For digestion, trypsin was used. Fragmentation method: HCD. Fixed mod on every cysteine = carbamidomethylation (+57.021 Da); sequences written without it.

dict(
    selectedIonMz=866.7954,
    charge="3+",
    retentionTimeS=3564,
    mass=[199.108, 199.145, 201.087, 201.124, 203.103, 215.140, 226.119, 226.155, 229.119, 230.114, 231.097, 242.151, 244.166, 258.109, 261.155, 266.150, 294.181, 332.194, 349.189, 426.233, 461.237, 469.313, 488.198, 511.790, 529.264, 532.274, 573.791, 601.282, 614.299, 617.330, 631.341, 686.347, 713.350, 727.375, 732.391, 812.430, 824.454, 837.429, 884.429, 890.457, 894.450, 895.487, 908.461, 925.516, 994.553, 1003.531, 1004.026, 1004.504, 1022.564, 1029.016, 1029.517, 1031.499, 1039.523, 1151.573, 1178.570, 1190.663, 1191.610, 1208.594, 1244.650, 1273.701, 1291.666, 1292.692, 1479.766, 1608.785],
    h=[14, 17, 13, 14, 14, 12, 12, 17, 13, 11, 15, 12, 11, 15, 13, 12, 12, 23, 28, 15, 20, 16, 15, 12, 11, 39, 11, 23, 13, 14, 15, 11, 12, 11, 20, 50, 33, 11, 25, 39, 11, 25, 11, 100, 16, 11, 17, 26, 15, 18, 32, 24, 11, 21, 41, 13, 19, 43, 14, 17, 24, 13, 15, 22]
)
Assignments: 261.155 y2 +NK | 332.194 y3 +A | 461.237 y4 +E | 532.274 y5 +A | 631.341 y6 +V | 732.391 y7 +T | 890.457 y9 +GT | 1004.504 y10 +N | 1151.573 y11 +F | 1208.594 y12 +G | 837.429 y17++ | 199.145 b2 +VV | 812.430 b7 | 925.516 b8 +L | 1022.564 b9 +P | 511.790 b9++ | 1190.663 b11 +PA | 1191.610 y23-H2O++ | 1273.701 b12-H2O | 201.087 int(AE) | 201.124 int(TV) | 203.103 int(TT) | 215.140 int(IT) | 229.119 int(DL) | 266.150 int(PPA) | 426.233 int(PATVG)
Sequence: VVITFHDLPPATVGFNGTTVAEANK
Confidence in the match: very high, 99%
Molecular formula: C118H184N30O36; Calculated mass: 2597.3490 Da; Cleavages seen: 15 of 24; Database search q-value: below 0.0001; Residues whose order the peaks leave open: I3-D7, P10-A11, T12-V13, G17-T18, N24-K25